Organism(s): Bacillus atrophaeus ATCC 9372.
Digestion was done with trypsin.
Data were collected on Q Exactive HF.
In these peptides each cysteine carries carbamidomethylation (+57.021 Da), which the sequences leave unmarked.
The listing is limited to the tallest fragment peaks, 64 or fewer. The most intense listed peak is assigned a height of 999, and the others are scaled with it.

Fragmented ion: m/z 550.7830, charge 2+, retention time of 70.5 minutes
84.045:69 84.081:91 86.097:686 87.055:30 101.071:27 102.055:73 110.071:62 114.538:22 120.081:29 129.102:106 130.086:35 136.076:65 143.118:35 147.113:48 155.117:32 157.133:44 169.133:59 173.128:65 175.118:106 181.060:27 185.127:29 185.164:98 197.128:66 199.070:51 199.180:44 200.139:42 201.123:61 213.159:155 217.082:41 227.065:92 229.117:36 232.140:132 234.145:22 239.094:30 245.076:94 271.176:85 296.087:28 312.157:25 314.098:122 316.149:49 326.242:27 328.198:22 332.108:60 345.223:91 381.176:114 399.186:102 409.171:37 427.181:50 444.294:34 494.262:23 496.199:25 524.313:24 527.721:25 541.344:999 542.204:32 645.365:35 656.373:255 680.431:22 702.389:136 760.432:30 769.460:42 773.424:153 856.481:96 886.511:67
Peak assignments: 84.045 is immonium E-H2O | 86.097 is immonium L/I | 102.055 is a(1) | 169.133 is int PV-CO | 173.128 is int SL-CO | 175.118 is y(1) | 185.164 is int VI-CO | 197.128 is int PV | 201.123 is int SL | 213.159 is int VI | 217.082 is a(2) | 227.065 is b(2)-H2O | 229.117 is int LD | 232.140 is y(2) | 245.076 is b(2) | 271.176 is y(5)++ | 312.157 is int DPV | 314.098 is b(3)-H2O | 316.149 is int DSL | 328.198 is y(3)-NH3 | 332.108 is b(3) | 345.223 is y(3) | 427.181 is b(4)-H2O | 444.294 is y(4) | 524.313 is y(5)-NH3 | 541.344 is y(5) | 542.204 is b(5)-H2O | 656.373 is y(6) | 769.460 is y(7) | 856.481 is y(8)
What it could be:
* EDSLDPVIGR | 99%
Chemical formula: C46H77N13O18
Calculated monoisotopic mass: 1099.5510 Da
Precursor error: +0.4 ppm
Cleavages seen: 8 of 9
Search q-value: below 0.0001
Order not fixed by the main ion series: E1-D2